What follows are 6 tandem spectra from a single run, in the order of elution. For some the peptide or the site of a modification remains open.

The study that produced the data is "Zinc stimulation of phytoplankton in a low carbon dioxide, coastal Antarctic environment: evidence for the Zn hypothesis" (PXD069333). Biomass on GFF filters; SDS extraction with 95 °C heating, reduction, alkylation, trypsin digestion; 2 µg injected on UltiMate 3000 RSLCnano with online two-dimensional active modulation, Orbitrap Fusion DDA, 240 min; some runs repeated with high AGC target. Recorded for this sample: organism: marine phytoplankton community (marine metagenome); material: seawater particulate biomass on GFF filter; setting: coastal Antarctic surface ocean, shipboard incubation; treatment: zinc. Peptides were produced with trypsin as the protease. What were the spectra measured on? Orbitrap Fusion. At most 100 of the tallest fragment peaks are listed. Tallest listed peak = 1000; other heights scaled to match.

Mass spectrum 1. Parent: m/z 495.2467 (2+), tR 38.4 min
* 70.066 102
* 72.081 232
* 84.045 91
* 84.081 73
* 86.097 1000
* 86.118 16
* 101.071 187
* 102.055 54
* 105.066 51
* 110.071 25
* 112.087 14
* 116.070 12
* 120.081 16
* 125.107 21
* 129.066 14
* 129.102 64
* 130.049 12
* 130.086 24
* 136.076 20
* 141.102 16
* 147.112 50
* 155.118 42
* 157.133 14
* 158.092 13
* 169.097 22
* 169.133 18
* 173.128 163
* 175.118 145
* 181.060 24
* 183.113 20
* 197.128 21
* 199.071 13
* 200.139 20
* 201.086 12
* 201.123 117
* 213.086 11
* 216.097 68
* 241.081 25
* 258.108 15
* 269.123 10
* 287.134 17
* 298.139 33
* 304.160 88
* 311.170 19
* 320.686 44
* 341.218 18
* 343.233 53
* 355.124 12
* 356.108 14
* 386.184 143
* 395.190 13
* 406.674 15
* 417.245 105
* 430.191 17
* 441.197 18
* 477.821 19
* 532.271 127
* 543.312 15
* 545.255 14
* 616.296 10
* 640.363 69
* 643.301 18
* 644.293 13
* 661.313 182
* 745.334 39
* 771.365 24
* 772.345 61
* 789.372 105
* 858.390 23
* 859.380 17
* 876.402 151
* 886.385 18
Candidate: no confident match

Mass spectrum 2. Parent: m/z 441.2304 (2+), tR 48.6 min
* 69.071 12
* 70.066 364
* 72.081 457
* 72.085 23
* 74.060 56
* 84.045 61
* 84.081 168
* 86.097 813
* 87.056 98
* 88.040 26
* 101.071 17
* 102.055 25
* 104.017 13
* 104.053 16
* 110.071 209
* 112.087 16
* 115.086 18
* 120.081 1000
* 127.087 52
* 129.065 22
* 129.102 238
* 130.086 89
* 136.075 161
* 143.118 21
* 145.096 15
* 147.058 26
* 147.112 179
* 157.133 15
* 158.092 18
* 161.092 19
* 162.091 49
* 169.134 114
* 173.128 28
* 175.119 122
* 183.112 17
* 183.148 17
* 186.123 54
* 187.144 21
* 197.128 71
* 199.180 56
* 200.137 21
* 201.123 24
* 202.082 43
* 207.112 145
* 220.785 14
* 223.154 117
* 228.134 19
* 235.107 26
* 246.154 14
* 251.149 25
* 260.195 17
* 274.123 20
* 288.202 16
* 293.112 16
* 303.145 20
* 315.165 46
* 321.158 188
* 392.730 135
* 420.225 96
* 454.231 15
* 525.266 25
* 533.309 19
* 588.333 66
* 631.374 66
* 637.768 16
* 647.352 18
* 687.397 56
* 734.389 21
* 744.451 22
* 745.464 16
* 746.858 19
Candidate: FSNIVC[Propionamide]K
Assignment confidence: very low, 35%
Runners-up: FSNLVC[Propionamide]K (very low, 35%)
The I/L forms fit the peaks equally well.
Interpreted peaks under the best match: 72.08: Imm-V, 84.08: Imm-K-NH3, 86.10: Imm-L/I, 87.06: Imm-N, 120.08: Imm-F, 129.10: y1-H2O, 130.09: y1-NH3, 147.11: y1, 200.14: int(NI-CO), 202.08: int(SN), 207.11: a2, 228.13: int(NI), 235.11: b2, 274.12: int(VC[Propionamide]), 303.15: y2-H2O, 315.17: int(SNI), 321.16: y2, 420.23: y3, 533.31: y4, 647.35: y5, 734.39: y6

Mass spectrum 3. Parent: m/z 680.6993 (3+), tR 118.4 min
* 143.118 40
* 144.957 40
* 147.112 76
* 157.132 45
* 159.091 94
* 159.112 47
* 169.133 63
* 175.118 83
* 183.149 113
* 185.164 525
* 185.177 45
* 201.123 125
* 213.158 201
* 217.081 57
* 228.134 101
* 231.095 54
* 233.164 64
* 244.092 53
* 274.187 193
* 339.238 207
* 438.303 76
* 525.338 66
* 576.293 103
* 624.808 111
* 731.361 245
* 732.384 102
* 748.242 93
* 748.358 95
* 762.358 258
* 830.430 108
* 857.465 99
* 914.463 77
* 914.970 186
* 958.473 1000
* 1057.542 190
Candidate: VLDTESPIKVPVGEGC[Propionamide]LGR
Assignment confidence: very low, 35%
Runners-up: none found
Interpreted peaks: 175.12: y1, 185.16: a2, 213.16: b2, 217.08: int(DT), 231.10: int(TE), 244.09: int(GEG), 339.24: int(PIK), 438.30: int(PIKV), 576.29: y5, 762.36: y7, 914.46: y17++, 958.47: y9, 1057.54: y10

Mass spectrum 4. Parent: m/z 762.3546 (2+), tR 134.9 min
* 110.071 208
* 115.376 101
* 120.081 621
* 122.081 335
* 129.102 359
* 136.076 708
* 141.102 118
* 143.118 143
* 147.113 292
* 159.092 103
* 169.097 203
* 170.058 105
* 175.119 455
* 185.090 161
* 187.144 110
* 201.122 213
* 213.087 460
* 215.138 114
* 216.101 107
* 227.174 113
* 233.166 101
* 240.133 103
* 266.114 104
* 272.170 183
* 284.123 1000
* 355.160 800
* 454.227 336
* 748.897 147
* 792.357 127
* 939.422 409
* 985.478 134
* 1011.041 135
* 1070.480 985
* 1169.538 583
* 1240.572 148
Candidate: DPAAVMFE[Methyl]INSC[Carbamidomethyl]R
Assignment confidence: high, 85%
Runners-up: none found
Share of listed intensity explained: 64%
Bond coverage: 7 of 12
Stretches of unproven order: D1-P2, E8-C12
Interpreted peaks: 120.08: Imm-F, 141.10: int(PA-CO), 169.10: int(PA), 175.12: y1, 185.09: a2, 213.09: b2, 240.13: int(PAA), 266.11: b3-H2O, 284.12: b3, 355.16: b4, 454.23: b5, 792.36: y6, 939.42: y7, 1070.48: y8, 1169.54: y9, 1240.57: y10

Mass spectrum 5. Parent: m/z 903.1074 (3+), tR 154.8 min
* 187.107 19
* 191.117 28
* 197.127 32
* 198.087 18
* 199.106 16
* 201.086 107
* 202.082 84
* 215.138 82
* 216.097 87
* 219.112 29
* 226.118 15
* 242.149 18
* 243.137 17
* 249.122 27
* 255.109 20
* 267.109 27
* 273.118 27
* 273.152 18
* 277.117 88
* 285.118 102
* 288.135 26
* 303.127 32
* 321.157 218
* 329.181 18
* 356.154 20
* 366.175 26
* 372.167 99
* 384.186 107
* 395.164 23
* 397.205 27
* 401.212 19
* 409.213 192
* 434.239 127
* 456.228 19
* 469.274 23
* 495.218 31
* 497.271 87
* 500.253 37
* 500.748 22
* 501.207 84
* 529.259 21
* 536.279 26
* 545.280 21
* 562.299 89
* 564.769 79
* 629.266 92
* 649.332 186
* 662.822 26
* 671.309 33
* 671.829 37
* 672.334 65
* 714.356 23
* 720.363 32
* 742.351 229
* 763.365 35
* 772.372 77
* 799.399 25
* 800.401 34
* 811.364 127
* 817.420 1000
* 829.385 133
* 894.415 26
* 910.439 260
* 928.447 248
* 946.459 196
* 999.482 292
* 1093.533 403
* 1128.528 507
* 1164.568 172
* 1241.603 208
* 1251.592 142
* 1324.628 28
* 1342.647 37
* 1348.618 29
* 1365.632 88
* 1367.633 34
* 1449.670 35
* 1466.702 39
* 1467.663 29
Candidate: AYHEQLSVAEITNSAFEPASQLC[Propionamide]K
Assignment confidence: moderate, 75%
Runners-up: none found
Interpreted peaks: 187.11: int(SV), 191.12: int(AF-CO), 197.13: int(IT-H2O), 198.09: int(TN-H2O), 201.09: int(AE), 202.08: int(NS), 215.14: int(IT), 216.10: int(TN), 219.11: int(AF), 242.15: int(QL), 249.12: int(FE-CO), 255.11: int(NSA-H2O), 267.11: int(HE), 273.12: int(NSA), 277.12: int(FE), 285.12: int(TNS-H2O), 288.14: int(LC[Propionamide]), 303.13: int(TNS), 321.16: y2, 329.18: int(QLS), 372.17: b3, 384.19: int(PASQ), 395.16: int(HEQ), 409.21: y7++, 434.24: y3, 497.27: int(PASQL), 500.25: b9++, 501.21: b4, 545.28: y4-NH3, 562.30: y4, 564.77: b10++, 629.27: b5, 649.33: y5, 662.82: b12-H2O++, 671.83: b12++, 714.36: a6, 720.36: y6, 742.35: b6, 763.37: b14-H2O++, 772.37: b14++, 799.40: y7-H2O, 800.40: y7-NH3, 811.36: b7-H2O, 817.42: y7, 829.39: b7, 910.44: b8-H2O, 928.45: b8, 946.46: y8, 999.48: b9, 1093.53: y9, 1128.53: b10, 1164.57: y10, 1241.60: b11, 1251.59: y11, 1324.63: b12-H2O, 1342.65: b12, 1348.62: y12-NH3, 1365.63: y12, 1449.67: y13-NH3, 1466.70: y13

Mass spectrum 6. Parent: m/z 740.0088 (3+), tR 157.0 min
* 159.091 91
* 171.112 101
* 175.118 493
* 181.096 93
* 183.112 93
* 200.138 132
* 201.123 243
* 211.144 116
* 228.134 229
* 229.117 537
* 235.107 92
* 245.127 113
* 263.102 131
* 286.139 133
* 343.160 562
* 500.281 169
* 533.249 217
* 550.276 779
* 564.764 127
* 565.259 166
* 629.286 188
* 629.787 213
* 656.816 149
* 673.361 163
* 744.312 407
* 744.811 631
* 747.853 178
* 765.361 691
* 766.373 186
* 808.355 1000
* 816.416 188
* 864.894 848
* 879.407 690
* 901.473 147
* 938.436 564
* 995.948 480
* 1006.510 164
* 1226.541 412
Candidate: GGLDFLKDDENINSQPFMR, carrying a sodium ion in place of a proton (+21.982 Da) at an undetermined site
Assignment confidence: high, 90%
Runners-up: none found
Interpreted peaks: 171.11: int(GL), 175.12: y1, 200.14: a3, 201.12: int(LD-CO), 228.13: b3, 229.12: int(LD), 235.11: int(DF-CO), 245.13: int(PF), 263.10: int(DF), 286.14: int(GLD), 343.16: b4, 533.25: y4-NH3, 550.28: y4, 629.29: y10++, 629.79: y10++ isotope, 744.31: y12++, 744.81: y12++ isotope, 765.36: y6, 808.36: y13++, 864.89: y14++, 879.41: y7, 938.44: y15++, 995.95: y16++, 1226.54: b11